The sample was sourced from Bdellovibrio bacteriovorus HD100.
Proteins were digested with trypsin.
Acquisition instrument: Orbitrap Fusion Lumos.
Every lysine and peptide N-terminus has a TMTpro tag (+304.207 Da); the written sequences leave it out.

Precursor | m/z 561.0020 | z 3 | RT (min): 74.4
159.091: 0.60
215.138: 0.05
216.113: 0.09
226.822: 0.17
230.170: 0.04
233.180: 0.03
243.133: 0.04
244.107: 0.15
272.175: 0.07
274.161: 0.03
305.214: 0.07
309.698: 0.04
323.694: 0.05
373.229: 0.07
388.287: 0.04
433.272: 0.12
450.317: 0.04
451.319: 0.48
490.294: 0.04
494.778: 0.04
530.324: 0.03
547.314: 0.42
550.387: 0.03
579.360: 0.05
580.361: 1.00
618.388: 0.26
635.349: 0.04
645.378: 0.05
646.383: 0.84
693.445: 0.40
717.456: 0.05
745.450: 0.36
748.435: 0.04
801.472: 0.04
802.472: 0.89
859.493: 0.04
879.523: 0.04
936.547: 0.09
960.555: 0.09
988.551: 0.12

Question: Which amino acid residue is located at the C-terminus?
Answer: Residue: lysine (K).

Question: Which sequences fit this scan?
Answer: QGGVVGWIEK - high

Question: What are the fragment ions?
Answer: 451.319 -> y1, 580.361 -> y2, 693.445 -> y3, 879.523 -> y4, 936.547 -> y5, 433.272 -> b1, 490.294 -> b2, 547.314 -> b3, 646.383 -> b4, 745.450 -> b5, 802.472 -> b6, 988.551 -> b7, 618.388 -> a4, 717.456 -> a5, 960.555 -> a7, 215.138 -> internal-IE-CO, 216.113 -> internal-GW-CO, 243.133 -> internal-IE, 244.107 -> internal-GW, 159.091 -> W immonium, 305.214 -> whole tag

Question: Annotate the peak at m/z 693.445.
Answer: m/z 693.445 represents y3, namely the last 3 residues (IEK), charge 1+.

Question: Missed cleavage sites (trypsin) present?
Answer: No.

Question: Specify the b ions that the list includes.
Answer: b1, b2, b3, b4, b5, b6 and b7.